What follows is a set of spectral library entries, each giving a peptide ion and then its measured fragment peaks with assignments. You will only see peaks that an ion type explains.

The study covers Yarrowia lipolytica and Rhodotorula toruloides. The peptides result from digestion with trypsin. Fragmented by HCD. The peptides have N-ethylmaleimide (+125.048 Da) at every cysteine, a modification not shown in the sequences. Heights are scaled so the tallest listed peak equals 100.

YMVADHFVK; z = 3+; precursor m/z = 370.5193
110.070	17	imm H
120.080	15	imm F
129.101	14	y1-H2O
130.085	9	y1-NH3
136.075	100	imm Y
147.112	17	y1
267.115	25	a2
324.129	8	int(ADH)
358.689	7	y6²⁺
400.159	7	int(DHF)
408.225	8	y7²⁺
471.197	18	int(ADHF)
530.307	17	y4
645.332	10	y5
716.371	39	y6
815.434	15	y7
Estimated probability: 99%

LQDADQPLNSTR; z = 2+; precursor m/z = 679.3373
225.123	17	b2-NH3
242.149	30	b2
357.175	16	b3
687.379	64	y6
815.435	39	y7
930.463	29	y8
1116.525	100	y10
Estimated probability: 99%